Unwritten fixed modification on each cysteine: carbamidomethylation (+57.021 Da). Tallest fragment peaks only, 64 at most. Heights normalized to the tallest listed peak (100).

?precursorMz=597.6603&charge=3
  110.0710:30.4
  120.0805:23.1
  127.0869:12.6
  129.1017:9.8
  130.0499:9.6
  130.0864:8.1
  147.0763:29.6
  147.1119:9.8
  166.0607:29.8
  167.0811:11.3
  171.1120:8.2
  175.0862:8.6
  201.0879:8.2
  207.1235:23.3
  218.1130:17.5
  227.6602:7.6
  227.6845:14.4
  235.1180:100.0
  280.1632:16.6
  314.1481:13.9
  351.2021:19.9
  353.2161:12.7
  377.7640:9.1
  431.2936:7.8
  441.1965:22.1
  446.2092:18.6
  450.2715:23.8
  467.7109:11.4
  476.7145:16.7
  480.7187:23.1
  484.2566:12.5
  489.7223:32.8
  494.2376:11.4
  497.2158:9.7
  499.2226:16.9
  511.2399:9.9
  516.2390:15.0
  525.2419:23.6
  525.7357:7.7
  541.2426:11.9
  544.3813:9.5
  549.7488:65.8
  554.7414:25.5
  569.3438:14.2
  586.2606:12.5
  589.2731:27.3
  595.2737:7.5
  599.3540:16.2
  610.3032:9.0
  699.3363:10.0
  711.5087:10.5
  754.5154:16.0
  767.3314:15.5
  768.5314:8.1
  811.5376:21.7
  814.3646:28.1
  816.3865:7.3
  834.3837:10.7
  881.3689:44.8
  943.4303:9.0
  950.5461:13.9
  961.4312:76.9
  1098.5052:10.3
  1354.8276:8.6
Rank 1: HNELTGDNVGPLILK[+43.0058]K
Estimated confidence: fairly high, 90%
Molecular formula: C78H131N23O25
Theoretical neutral mass: 1789.9686 Da
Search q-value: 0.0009
Protein match: CDGSH iron-sulfur domain-containing protein 2 (CISD2, Q8N5K1)
Measured neutral mass: 1789.959 Da
Labelled peaks:
  110.0710:30.4 immonium H
  120.0805:23.1 ?
  127.0869:12.6 ?
  129.1017:9.8 y1-H2O
  130.0499:9.6 ?
  130.0864:8.1 y1-NH3
  147.0763:29.6 ?
  147.1119:9.8 y1
  166.0607:29.8 ?
  167.0811:11.3 ?
  171.1120:8.2 ?
  175.0862:8.6 ?
  201.0879:8.2 ?
  207.1235:23.3 ?
  218.1130:17.5 ?
  227.6602:7.6 ?
  227.6845:14.4 ?
  235.1180:100.0 ?
  280.1632:16.6 ?
  314.1481:13.9 ?
  351.2021:19.9 ?
  353.2161:12.7 ?
  377.7640:9.1 y6^2
  431.2936:7.8 y3
  441.1965:22.1 b8^2
  446.2092:18.6 ?
  450.2715:23.8 ?
  467.7109:11.4 ?
  476.7145:16.7 ?
  480.7187:23.1 ?
  484.2566:12.5 ?
  489.7223:32.8 ?
  494.2376:11.4 b4
  497.2158:9.7 ?
  499.2226:16.9 ?
  511.2399:9.9 ?
  516.2390:15.0 ?
  525.2419:23.6 ?
  525.7357:7.7 ?
  541.2426:11.9 ?
  544.3813:9.5 y4
  549.7488:65.8 ?
  554.7414:25.5 ?
  569.3438:14.2 ?
  586.2606:12.5 ?
  589.2731:27.3 ?
  595.2737:7.5 b5
  599.3540:16.2 ?
  610.3032:9.0 ?
  699.3363:10.0 ?
  711.5087:10.5 ?
  754.5154:16.0 y6
  767.3314:15.5 b7
  768.5314:8.1 ?
  811.5376:21.7 y7
  814.3646:28.1 ?
  816.3865:7.3 ?
  834.3837:10.7 ?
  881.3689:44.8 b8
  943.4303:9.0 ?
  950.5461:13.9 ?
  961.4312:76.9 ?
  1098.5052:10.3 ?
  1354.8276:8.6 ?

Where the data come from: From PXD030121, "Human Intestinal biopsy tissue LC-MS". Sample origin: Homo sapiens. Sample details: material: colon biopsy tissue; clinical group: severe ulcerative colitis; treatment: none (no infliximab history). Protease for the digest: trypsin. Instrument = Orbitrap Exploris 480; fragmentation = HCD.